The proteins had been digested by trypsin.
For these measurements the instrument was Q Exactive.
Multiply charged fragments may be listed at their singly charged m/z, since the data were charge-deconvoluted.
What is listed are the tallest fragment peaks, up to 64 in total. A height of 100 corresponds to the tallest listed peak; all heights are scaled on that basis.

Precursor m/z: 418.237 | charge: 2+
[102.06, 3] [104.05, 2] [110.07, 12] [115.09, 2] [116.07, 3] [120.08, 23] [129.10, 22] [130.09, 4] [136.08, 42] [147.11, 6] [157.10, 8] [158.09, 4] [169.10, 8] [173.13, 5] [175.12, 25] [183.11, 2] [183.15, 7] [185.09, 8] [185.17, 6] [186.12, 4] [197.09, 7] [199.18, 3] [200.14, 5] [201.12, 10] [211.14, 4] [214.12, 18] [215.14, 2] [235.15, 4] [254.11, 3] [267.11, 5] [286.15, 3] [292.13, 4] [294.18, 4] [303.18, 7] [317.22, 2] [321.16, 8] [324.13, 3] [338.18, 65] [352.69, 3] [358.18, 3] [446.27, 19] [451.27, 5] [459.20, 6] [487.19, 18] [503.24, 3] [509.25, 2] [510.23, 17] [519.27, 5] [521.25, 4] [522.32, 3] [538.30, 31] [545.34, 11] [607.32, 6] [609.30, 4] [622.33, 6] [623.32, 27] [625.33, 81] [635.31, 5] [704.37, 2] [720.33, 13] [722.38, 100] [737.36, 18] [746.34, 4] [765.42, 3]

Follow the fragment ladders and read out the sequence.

The uncharged mass of the precursor at m/z 418.237 (2+) is 834.459 Da.

y series, reading in from the C-terminus, initial value water plus a proton (19.018):
y1 175.12: +156.10 = R
y2 338.18: +163.06 = Y
y3 451.27: +113.09 = L/I
y4 538.30: +87.03 = S
y5 625.33: +87.03 = S
y6 722.38: +97.05 = P
Delta (MH+ - last y): 113.09 = L/I

The peptide in the match is LPSSIYR, at 834.460 Da by calculation. Note that the steps do not separate L from I.

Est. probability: 99%
Fragment matches:
175.12: y1
338.18: y2
451.27: y3
538.30: y4
625.33: y5
722.38: y6
211.14: b2
158.09: y1-NH3
321.16: y2-NH3
607.32: y5-H2O
704.37: y6-H2O
352.69: y6-H2O 2+
183.15: a2
157.10: int. PS-CO
173.13: int. SI-CO
183.11: int. SI-H2O
185.09: int. PS
201.12: int. SI
136.08: imm. Y